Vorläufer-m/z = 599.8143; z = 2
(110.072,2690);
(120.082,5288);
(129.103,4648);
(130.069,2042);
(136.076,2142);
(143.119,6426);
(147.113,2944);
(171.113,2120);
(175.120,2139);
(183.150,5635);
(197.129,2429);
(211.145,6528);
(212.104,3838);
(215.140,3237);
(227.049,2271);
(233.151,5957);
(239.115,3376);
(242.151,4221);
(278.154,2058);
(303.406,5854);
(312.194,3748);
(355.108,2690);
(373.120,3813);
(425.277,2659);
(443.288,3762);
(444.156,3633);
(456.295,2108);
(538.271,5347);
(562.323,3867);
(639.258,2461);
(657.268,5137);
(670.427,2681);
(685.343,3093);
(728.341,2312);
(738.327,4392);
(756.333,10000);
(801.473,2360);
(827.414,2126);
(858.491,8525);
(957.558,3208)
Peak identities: y2 at 233.151, y4 at 443.288, b2 at 239.115, b6 at 657.268, b7 at 756.333, y2-H2O at 215.140, y4-H2O at 425.277, b6-H2O at 639.258, b7-H2O at 738.327, a7 at 728.341, internal PLT at 312.194, Imm-H at 110.072
Ranked matches:
- THTMDAVPLTL (85%)
- none of these (15%)
Modifications: none
Chemical formula: C52H87N13O17S
Precursor mass error: +6.4 ppm
Intensity explained: 32%
Backbone bonds with an ion: 4 of 10
Protein match: fumarate hydratase (Fum1, Q8SXM1)
Organism: Drosophila melanogaster
Measured neutral mass: 1197.614 Da
Cleavage: one end was not made by the enzyme
Order not fixed by the main ion series: T1-H2, T3-A6, P8-L9, T10-L11

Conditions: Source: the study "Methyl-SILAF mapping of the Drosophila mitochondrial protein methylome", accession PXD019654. Species: Drosophila melanogaster. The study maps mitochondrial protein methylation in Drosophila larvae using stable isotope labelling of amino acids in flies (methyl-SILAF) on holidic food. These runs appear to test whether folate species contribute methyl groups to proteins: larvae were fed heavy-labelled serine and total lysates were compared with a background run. Digestion of the proteins employed trypsin. Fragmentation was done with HCD.